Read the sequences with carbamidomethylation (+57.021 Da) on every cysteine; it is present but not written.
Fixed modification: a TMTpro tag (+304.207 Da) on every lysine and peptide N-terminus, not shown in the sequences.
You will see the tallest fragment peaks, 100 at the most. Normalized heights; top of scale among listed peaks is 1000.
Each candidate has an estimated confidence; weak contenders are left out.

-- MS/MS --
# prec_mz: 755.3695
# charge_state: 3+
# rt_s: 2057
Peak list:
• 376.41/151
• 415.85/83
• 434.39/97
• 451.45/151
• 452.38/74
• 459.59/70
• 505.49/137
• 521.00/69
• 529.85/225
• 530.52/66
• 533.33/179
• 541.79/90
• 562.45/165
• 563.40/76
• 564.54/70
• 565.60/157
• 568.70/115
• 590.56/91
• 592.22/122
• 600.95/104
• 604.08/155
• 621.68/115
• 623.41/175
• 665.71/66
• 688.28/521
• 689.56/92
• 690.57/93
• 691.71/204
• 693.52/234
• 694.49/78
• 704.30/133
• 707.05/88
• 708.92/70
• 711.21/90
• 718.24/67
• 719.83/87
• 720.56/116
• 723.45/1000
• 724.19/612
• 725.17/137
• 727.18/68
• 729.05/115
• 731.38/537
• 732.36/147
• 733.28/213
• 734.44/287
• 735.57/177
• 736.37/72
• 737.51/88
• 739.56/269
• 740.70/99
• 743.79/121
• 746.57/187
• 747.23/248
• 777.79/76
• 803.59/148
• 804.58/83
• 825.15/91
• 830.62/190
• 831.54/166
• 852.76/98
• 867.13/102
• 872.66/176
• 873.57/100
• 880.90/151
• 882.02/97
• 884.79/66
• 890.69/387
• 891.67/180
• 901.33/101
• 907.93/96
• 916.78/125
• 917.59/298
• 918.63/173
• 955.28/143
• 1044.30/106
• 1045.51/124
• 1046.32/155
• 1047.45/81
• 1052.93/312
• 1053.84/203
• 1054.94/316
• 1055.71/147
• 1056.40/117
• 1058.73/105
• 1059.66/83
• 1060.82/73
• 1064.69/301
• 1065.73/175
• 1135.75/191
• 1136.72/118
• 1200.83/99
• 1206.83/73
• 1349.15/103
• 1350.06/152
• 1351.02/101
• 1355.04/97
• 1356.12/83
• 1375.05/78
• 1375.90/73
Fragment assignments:
434.39 y3 +CVR
693.52 y5 +CV
830.62 y6 +H
917.59 y7 +S
459.59 y7(2+)
1064.69 y8 +F
1135.75 y9 +A
1206.83 y10 +A
604.08 y10(2+)
688.28 y12(2+) +PA
731.38 y13(2+) +S
376.41 b1 +A
505.49 b2 +E
562.45 b3 +G
746.57 b5 +PS
890.69 b7 +GS
1058.73 b9 +PA
565.60 b10(2+) +A
1200.83 b11 +A
600.95 b11(2+)
718.24 b13(2+) +FS
872.66 b7-18
521.00 b9-18(2+)
665.71 b12-18(2+)
777.79 b14-18(2+)
568.70 y9(2+) or y16(3+)
803.59 b6 or y15(2+)
563.40 b3 iso1
694.49 y5 iso1
873.57 b7-18 iso1
891.67 b7 iso1
918.63 y7 iso1
1059.66 b9 iso1
1065.73 y8 iso1
1136.72 y9 iso1
Call: AEGPSGSPAAAFSHCVCVR
Estimated confidence: near certain
Precursor error: +3.0 ppm
Share of listed intensity explained: 38%
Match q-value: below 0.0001
Source protein: BLOC-2 complex member HPS6 (HPS6, Q86YV9)

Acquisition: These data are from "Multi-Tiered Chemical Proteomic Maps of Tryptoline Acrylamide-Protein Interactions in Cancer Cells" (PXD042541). The origin of the sample is Homo sapiens. Digest: trypsin. Fragmentation = CID. Low-resolution MS/MS; allow 0.5 m/z on fragment masses.